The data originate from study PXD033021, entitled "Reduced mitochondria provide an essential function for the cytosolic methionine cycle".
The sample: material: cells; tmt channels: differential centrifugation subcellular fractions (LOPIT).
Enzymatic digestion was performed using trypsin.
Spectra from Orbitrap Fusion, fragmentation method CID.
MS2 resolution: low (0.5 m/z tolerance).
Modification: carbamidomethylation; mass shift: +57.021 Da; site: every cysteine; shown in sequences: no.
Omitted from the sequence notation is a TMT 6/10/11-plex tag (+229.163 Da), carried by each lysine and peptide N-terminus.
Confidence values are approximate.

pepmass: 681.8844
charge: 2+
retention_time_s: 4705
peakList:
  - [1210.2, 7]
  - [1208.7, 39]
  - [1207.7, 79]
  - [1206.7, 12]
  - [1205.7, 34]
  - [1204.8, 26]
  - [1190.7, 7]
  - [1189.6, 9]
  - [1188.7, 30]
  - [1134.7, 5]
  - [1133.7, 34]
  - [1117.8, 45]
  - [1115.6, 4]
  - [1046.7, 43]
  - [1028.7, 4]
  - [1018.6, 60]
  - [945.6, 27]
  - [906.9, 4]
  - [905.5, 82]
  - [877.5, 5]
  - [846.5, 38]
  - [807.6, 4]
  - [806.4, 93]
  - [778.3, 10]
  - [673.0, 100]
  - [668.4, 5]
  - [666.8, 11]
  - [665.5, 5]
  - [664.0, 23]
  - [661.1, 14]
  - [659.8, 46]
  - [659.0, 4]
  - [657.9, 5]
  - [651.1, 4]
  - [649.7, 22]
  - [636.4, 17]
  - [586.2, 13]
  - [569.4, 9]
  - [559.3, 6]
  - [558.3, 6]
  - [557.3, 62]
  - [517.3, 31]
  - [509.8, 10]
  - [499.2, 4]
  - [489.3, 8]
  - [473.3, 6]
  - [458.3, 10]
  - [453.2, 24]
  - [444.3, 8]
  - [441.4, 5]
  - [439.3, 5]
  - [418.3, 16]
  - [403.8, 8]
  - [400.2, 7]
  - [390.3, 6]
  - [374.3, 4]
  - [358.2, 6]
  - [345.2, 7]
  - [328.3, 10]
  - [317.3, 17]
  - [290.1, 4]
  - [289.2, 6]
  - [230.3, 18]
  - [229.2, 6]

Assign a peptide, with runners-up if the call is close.
1) STVCEVIVAR: 0.99

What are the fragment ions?
  229.2 y2-NH3
  289.2 a1
  317.3 b1
  328.3 y3-NH3
  345.2 y3
  390.3 a2
  400.2 b2-H2O
  418.3 b2
  441.4 y4-NH3
  458.3 y4
  473.3 y8++
  489.3 a3
  499.2 b3-H2O
  517.3 b3
  557.3 y5
  558.3 y5 isotope
  668.4 y6-H2O
  673.0 precursor-H2O++
  806.4 b5
  846.5 y7
  877.5 a6
  905.5 b6
  945.6 y8
  1018.6 b7
  1028.7 y9-H2O
  1046.7 y9
  1117.8 b8
  1188.7 b9
  1189.6 b9 isotope

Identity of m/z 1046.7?
The peak at m/z 1046.7 is y9: the last 9 residues (TVCEVIVAR), charge 1+.

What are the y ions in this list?
y3, y4, y5, y7, y8 and y9.

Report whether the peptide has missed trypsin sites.
No, none.